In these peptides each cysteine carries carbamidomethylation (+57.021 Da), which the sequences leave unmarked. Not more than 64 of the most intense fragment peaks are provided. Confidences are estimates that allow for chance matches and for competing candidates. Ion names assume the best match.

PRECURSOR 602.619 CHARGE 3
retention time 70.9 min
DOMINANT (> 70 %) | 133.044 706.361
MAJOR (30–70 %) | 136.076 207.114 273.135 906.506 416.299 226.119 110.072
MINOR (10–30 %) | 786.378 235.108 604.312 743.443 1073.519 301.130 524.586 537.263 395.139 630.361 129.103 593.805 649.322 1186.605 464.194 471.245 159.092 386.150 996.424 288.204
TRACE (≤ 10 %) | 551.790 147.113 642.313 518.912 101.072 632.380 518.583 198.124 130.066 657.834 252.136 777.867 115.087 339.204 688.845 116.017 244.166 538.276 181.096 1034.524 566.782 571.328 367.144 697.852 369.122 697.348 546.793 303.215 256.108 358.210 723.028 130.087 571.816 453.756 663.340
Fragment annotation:
y1 +K: 147.113
y2 +R: 303.215
y3 +I: 416.299
y5 +TD: 632.380
y9: 1073.519
y9^2: 537.263
y10 +I: 1186.605
y10^2: 593.805
y11^2 +Q: 657.834
y12^2 +P: 706.361
y12^3: 471.245
y13^2 +C: 786.378
y13^3: 524.586
b2 +AY: 235.108
b3 +C: 395.139
y1-H2O: 129.103
y1-NH3: 130.087
y11-NH3^2: 649.322
y12-NH3^2: 697.852
y13-NH3^2: 777.867
a2: 207.114
a3: 367.144
int. PQ-CO: 198.124
int. PQ: 226.119
int. PQI: 339.204
int. CPQ: 386.150
imm Q: 101.072
imm H: 110.072
imm C(cam): 133.044
imm Y: 136.076
Top hit: AYCPQIGCSHTDIRK
Est. probability: 0.99
Mods: only the fixed ones
Intensity explained: 66%
Protein match: E3 SUMO-protein ligase NSE2 (NSMCE2, Q96MF7)
Location: 208-222
Precursor neutral mass: 1804.835 Da

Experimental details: Species sampled: Homo sapiens. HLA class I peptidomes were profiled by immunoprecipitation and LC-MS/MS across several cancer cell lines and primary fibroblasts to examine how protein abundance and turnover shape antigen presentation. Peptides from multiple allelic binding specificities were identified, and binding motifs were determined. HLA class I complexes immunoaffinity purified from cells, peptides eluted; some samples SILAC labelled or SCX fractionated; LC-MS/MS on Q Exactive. Experimental condition: material: cells; extract: HLA class I bound peptides (immunoprecipitation); fraction: SCX fraction 3. Peptides were fragmented with HCD.